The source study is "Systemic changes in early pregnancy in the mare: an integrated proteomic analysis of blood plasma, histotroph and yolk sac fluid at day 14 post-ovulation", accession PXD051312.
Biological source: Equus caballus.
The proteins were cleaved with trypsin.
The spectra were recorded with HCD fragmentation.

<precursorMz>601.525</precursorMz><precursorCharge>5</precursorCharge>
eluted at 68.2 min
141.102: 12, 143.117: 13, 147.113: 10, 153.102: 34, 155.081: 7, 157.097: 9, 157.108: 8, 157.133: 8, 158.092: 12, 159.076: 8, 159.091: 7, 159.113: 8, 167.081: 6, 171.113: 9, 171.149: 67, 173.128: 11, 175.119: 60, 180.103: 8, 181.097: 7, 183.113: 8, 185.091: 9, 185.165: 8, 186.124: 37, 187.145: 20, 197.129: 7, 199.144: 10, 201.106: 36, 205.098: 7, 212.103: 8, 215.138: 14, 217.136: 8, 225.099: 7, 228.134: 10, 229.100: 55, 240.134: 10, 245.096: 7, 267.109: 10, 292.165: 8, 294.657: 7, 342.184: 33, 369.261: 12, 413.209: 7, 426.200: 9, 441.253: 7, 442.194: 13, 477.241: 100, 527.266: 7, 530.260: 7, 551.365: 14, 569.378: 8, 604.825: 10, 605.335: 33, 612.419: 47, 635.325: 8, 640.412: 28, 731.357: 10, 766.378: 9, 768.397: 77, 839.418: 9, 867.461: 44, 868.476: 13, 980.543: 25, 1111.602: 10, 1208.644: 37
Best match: VVQGKEPAHLM[Oxidation]SLFGGKPMIVYKGGTSR
Chance of being right: 90%
Competing matches: none
Formula: C134H219N37O37S2
Share of listed intensity explained: 60%
Organism: Equus caballus
Annotated peaks: 175.119 is y(1), 477.241 is y(5), 605.335 is y(6), 768.397 is y(7), 867.461 is y(8), 980.543 is y(9), 1111.602 is y(10), 1208.644 is y(11), 604.825 is y(11)²⁺, 199.144 is b(2), 157.108 is y(1)-H2O, 158.092 is y(1)-NH3, 294.657 is y(6)-NH3²⁺, 171.149 is a(2), 159.076 is GT internal, 186.124 is GK internal, 201.106 is PM-CO internal, 205.098 is FG internal, 228.134 is VQ internal, 229.100 is PM internal, 292.165 is YK internal, 342.184 is PMI internal, 441.253 is PMIV internal